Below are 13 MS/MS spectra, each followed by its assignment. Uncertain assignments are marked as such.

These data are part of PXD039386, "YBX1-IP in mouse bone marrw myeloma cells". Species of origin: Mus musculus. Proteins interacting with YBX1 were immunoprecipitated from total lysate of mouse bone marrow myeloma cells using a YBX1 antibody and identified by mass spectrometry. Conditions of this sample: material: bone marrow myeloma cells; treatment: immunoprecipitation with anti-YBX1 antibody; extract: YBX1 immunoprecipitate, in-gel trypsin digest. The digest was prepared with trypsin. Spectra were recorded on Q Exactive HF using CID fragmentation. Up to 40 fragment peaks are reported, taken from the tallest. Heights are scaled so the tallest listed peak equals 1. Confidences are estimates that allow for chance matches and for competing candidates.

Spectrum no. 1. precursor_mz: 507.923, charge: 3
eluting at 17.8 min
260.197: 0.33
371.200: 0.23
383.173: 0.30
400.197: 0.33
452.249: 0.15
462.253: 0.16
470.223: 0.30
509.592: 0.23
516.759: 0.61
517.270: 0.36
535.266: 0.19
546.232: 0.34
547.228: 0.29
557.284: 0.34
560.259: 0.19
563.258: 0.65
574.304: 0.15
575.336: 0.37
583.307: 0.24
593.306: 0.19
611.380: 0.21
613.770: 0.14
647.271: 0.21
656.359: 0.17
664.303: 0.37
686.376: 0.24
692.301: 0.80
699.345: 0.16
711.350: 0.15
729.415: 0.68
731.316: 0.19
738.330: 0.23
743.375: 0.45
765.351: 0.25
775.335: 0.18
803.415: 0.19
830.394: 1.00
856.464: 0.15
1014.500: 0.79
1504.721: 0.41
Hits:
- QRDYETAT(-h2o)LSDIK	85%
- none of these	15%
Elemental formula: C65H104N18O24
Matched intensity: 34%
Bond coverage: 7 of 12
Protein: Alpha-actinin-4 (Actn4, P57780)
Fragment annotation: {"260.20": "y2", "400.20": "b3", "462.25": "y4", "535.27": "a4", "546.23": "b4-NH3", "563.26": "b4", "575.34": "y5", "664.30": "a5", "692.30": "b5", "729.42": "y7", "775.34": "b6-H2O"}

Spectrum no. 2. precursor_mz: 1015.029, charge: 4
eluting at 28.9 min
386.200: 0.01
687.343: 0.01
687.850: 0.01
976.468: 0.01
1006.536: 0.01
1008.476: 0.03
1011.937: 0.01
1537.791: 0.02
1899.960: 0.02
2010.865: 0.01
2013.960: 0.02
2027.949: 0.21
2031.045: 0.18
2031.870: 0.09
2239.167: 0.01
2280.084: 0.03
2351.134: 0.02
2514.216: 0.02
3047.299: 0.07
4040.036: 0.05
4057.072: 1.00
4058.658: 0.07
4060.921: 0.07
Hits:
- LVSNH(cam)SLHETSSVFVDSLTKVATVPQHATSGPGPADVSK	5%
- LVSNHSLH(cam)ETSSVFVDSLTKVATVPQHATSGPGPADVSK	5%
- LVSNHSLHETSSVFVDSLTKVATVPQH(cam)ATSGPGPADVSK	5%
- (cam)-LVSNHSLHETSSVFVDSLTKVATVPQHATSGPGPADVSK	5%
- none of these	80%
The doubt is over which residue is modified.
Fragment annotation (best match): {"2031.05": "y21-NH3", "2239.17": "b20", "4057.07": "prec"}

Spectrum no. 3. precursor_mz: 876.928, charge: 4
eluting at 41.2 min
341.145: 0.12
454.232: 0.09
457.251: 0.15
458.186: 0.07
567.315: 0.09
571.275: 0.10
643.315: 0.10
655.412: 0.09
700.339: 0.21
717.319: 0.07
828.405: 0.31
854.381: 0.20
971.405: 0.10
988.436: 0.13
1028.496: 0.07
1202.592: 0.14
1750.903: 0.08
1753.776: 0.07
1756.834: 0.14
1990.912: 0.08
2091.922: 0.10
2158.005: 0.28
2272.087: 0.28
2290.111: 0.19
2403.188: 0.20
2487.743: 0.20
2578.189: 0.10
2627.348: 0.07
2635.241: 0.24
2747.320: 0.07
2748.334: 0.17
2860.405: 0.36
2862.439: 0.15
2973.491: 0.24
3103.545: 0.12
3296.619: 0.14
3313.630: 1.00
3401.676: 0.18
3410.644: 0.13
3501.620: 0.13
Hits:
- DDGGLIPLHNAC(cam)SFGHAEVVSLLLC(cam)QGADPNAR with an M+1 precursor	85%
- none of these	15%
Elemental formula: C149H235N45O49S2
Matched intensity: 30%
Bond coverage: 10 of 32
Protein: Poly [ADP-ribose] polymerase tankyrase-1 (Tnks, Q6PFX9)
Fragment annotation: {"341.15": "GADP internal", "457.25": "y4", "458.19": "b5", "571.28": "b6", "643.32": "y6", "700.34": "y7", "828.41": "y8", "971.41": "y9-NH3", "988.44": "y9", "1990.91": "b19", "2272.09": "b22-H2O", "2290.11": "b22", "2403.19": "b23"}

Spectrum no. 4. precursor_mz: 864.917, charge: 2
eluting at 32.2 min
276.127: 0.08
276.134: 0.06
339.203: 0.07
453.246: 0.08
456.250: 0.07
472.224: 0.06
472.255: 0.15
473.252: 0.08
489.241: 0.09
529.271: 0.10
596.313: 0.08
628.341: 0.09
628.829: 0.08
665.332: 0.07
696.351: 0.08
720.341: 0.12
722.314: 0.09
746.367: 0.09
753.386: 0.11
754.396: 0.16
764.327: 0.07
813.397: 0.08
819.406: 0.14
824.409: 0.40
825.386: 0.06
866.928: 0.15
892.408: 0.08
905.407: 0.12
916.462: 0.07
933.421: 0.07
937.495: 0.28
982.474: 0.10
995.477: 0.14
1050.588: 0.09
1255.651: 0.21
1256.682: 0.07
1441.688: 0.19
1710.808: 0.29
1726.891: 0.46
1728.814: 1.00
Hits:
- WTC(cam)C(cam)ALLAGSE(cam)YLK	35%
- none of these	65%
Fragment annotation: {"696.35": "y5", "753.39": "y6", "824.41": "y7", "905.41": "b7", "937.50": "y8", "1050.59": "y9", "1441.69": "y12", "1728.81": "prec"}

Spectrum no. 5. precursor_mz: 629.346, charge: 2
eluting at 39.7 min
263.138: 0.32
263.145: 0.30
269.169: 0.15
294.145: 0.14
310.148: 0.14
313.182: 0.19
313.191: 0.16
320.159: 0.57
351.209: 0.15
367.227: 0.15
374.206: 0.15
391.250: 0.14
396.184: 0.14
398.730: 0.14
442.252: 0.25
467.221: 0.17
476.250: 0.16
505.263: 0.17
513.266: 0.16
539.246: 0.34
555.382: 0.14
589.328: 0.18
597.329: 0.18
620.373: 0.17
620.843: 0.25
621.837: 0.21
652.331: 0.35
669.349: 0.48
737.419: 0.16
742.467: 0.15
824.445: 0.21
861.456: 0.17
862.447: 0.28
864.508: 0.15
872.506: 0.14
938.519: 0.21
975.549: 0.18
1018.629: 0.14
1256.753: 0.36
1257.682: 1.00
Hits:
- IQAINEIGVGPF	80%
- none of these	20%
Fragment annotation: {"263.14": "y2", "313.19": "b3", "320.16": "y3", "476.25": "y5", "589.33": "y6", "620.84": "prec-NH3^2", "652.33": "b6-NH3", "669.35": "b6", "938.52": "b9", "1257.68": "prec"}

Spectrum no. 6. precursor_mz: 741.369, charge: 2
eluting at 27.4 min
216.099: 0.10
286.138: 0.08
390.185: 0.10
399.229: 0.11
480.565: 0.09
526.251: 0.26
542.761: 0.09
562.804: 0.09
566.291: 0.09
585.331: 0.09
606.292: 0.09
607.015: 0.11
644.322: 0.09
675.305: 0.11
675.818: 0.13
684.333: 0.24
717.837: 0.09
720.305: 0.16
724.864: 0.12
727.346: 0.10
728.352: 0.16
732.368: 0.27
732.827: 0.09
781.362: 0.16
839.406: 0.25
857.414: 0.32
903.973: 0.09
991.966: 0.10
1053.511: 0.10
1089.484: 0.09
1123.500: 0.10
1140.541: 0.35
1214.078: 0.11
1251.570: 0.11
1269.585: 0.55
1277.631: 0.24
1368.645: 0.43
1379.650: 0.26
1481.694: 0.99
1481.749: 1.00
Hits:
- IVESD(-h2o)VGDSFYIR	40%
- IVESDVGDS(-h2o)FYIR	20%
- IVESDVGD(-h2o)SFYIR	20%
- none of these	20%
The doubt is over which residue is modified.
Fragment annotation (best match): {"526.25": "b5", "675.82": "y12-H2O^2", "732.37": "prec-H2O^2", "839.41": "y7-H2O", "857.41": "y7", "1053.51": "y9", "1123.50": "y10-NH3", "1140.54": "y10", "1251.57": "y11-H2O", "1269.59": "y11", "1368.65": "y12"}

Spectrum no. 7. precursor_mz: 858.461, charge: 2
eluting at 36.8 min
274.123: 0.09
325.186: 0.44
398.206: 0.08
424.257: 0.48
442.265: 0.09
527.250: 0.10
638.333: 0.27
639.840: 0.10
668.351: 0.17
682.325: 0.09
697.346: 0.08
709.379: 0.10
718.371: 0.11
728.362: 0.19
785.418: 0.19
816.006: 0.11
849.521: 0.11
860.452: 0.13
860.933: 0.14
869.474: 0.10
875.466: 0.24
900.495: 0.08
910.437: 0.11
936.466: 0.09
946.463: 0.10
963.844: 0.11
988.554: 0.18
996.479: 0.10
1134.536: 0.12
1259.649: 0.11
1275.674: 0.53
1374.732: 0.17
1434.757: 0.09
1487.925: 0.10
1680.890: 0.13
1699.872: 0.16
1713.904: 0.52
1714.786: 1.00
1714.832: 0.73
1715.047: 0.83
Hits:
- (cam)-ASLENGVLLC(cam)DLINK	30%
- ASLE(cam)NGVLLC(cam)DLINK	5%
- none of these	65%
The doubt is over which residue is modified.
Fragment annotation (best match): {"728.36": "b7", "785.42": "y14-H2O^2", "875.47": "y7", "988.55": "y8"}

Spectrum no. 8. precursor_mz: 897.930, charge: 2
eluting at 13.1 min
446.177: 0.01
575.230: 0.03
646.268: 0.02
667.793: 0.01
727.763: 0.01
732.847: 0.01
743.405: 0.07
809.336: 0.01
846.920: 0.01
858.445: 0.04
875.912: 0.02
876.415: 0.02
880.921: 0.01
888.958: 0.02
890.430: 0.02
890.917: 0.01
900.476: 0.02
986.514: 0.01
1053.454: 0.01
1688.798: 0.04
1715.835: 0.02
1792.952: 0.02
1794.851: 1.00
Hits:
- (cam)-TATDEAYKDPSNLQGK	35%
- none of these	65%
Fragment annotation: {"575.23": "b5", "646.27": "b6", "732.85": "y13^2", "743.41": "y7", "809.34": "b7", "858.45": "y8", "986.51": "y9", "1794.85": "prec"}

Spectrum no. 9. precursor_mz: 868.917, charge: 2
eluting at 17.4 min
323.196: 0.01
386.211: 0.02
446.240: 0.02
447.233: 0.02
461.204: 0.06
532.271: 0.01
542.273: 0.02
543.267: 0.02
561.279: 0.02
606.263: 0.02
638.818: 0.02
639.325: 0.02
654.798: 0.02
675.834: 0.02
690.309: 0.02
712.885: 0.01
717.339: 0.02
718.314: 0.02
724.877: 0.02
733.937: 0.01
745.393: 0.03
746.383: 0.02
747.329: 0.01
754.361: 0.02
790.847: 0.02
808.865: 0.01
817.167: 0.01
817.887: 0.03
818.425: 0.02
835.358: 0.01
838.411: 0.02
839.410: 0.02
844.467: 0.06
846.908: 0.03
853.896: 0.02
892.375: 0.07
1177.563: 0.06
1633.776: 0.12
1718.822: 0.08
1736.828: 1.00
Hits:
- SPFEVK(cam)VGTEC(cam)GNQK	40%
- none of these	60%
Fragment annotation: {"446.24": "y4", "461.20": "b4", "606.26": "y5", "638.82": "y11^2", "639.33": "y11^2 13C", "745.39": "b6", "844.47": "b7", "1177.56": "y10", "1736.83": "prec"}

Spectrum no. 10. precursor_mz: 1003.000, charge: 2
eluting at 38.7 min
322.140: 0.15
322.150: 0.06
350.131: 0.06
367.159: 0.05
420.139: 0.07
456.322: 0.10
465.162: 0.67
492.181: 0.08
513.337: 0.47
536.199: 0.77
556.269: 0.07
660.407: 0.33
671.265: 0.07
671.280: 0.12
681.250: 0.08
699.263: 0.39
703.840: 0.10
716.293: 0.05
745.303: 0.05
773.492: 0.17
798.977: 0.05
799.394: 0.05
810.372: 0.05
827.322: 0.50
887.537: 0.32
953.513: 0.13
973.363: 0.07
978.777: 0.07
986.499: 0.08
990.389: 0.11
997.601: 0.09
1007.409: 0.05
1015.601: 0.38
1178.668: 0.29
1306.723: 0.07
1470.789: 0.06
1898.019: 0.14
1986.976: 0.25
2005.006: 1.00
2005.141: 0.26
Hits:
- (cam)-YEDAYQYQNIFGPLVK	75%
- none of these	25%
Fragment annotation: {"322.14": "a2", "350.13": "b2", "456.32": "y4", "465.16": "b3", "513.34": "y5", "536.20": "b4", "660.41": "y6", "671.27": "a5", "681.25": "b5-H2O", "699.26": "b5", "773.49": "y7", "827.32": "b6", "887.54": "y8", "973.36": "b7-NH3", "990.39": "b7", "1015.60": "y9", "1178.67": "y10", "1306.72": "y11"}

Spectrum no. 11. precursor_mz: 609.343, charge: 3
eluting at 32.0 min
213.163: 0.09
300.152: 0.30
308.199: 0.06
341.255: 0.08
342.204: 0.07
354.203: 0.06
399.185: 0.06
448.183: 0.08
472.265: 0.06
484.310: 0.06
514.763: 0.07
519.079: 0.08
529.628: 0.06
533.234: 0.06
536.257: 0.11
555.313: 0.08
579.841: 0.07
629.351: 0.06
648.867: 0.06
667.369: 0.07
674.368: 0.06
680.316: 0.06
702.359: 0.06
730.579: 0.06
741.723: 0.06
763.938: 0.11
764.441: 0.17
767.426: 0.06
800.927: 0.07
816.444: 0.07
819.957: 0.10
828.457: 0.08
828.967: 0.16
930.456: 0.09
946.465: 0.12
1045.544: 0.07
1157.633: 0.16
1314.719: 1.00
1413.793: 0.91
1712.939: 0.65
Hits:
- IGELVGVLVNH(cam)FKSEK	35%
- IGELVGVLVNHFK(cam)SEK	20%
- IGELVGVLVNHFKSE(cam)K	10%
- none of these	35%
The doubt is over which residue is modified.
Fragment annotation (best match): {"300.15": "b3", "342.20": "ELV internal", "514.76": "y8-NH3^2", "629.35": "y10^2", "763.94": "y13^2", "764.44": "y13^2 13C", "767.43": "b14-NH3^2", "819.96": "y14-NH3^2", "828.46": "y14^2", "946.47": "y7", "1045.54": "y8", "1314.72": "y11", "1413.79": "y12", "1712.94": "y15"}

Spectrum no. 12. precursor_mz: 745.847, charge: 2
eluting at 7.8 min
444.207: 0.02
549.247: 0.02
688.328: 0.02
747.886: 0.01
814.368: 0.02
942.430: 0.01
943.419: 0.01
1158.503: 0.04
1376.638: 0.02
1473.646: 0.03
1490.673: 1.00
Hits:
- DLQGRDEQSEE(cam)K	35%
- none of these	65%
Fragment annotation: {"444.21": "y3-H2O", "549.25": "y4", "688.33": "y11^2", "814.37": "b7", "942.43": "b8", "1158.50": "b10", "1490.67": "prec"}

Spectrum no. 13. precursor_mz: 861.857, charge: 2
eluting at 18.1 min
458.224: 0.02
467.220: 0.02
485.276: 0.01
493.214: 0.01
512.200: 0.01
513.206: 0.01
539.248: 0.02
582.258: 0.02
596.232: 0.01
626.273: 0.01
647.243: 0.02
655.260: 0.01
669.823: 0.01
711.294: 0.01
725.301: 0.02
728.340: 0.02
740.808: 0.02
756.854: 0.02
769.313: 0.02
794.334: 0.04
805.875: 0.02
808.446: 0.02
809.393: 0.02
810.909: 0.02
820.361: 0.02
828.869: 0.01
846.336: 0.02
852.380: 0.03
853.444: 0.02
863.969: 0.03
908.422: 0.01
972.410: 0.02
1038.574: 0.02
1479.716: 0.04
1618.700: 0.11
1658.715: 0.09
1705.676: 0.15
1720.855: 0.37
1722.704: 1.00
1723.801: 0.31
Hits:
- NQENEHLM(ox)EDYER	65%
- none of these	35%
Fragment annotation: {"467.22": "y3", "582.26": "y4", "711.29": "y5", "740.81": "y11^2", "794.33": "y6-CH4SO", "1722.70": "prec"}